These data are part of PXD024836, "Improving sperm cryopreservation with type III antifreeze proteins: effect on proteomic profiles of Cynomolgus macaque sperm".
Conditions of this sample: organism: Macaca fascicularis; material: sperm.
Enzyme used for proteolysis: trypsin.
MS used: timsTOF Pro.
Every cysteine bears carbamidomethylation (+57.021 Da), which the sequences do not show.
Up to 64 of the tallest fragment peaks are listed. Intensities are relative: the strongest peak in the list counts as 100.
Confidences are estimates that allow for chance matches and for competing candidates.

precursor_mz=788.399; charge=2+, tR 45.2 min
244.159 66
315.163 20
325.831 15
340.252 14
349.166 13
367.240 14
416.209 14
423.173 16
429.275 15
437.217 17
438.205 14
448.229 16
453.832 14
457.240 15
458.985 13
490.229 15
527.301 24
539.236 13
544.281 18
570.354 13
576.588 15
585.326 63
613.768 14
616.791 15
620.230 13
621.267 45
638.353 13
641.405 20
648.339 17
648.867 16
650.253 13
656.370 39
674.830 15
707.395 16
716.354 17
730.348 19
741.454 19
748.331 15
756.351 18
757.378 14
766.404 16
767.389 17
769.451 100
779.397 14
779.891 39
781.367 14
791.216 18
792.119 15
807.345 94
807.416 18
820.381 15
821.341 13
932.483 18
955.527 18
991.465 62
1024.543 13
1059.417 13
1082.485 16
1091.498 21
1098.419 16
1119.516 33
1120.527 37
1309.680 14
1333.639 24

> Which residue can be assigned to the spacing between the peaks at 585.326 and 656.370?
The residue mass of alanine (A) is 71.037, which matches the gap of 71.044.

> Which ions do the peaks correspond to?
244.159  y2 +PK
490.229  y4 +MD
621.267  y5 +M
807.345  y6 +W
991.465  y8 +AI
1119.516  y9 +Q
1333.639  y11 +TL
585.326  b5
656.370  b6 +A
769.451  b7 +I
955.527  b8 +W
638.353  b6-H2O
741.454  a7
779.397  p-H2O++
779.891  p-NH3++
1120.527  y9 M+1

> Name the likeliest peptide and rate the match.
KNTLQAIWMMDPK, 99%

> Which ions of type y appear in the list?
y2, y4, y5, y6, y8, y9 and y11.

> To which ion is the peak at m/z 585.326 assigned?
The peak at m/z 585.326 belongs to b5, i.e. the first 5 residues (KNTLQ), charge 1+.